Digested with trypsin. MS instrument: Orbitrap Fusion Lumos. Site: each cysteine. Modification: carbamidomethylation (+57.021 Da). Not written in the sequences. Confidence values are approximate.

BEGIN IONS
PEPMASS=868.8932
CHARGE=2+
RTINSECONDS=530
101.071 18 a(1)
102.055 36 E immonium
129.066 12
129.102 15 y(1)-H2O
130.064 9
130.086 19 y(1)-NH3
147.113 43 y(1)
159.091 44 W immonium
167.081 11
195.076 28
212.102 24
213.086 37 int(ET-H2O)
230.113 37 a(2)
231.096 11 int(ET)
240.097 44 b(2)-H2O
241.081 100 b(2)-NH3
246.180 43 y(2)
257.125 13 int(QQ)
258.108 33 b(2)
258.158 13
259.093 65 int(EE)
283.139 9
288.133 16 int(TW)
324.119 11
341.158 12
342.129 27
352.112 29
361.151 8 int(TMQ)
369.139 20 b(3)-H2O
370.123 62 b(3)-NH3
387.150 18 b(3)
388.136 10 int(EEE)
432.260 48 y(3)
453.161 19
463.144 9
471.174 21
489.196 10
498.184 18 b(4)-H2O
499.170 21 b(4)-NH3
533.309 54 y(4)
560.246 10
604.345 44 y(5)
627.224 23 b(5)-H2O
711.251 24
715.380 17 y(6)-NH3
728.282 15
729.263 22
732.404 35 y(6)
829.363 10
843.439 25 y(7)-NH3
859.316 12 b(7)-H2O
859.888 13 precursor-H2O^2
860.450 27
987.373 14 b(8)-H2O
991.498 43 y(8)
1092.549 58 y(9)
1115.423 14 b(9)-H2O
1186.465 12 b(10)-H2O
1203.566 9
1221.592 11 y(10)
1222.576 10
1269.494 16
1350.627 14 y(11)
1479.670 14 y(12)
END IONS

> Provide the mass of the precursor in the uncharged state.
1735.772 Da, which is the difference m/z − 1.00728 multiplied by 2.

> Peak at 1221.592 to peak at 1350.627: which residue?
The peaks are 129.035 apart, matching glutamate (E) with residue mass 129.043.

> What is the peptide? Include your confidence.
QEEEETMQQATWVK - confident

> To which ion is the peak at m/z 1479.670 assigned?
At m/z 1479.670 the ion is y(12), which denotes the last 12 residues (EEETMQQATWVK), charge 1+.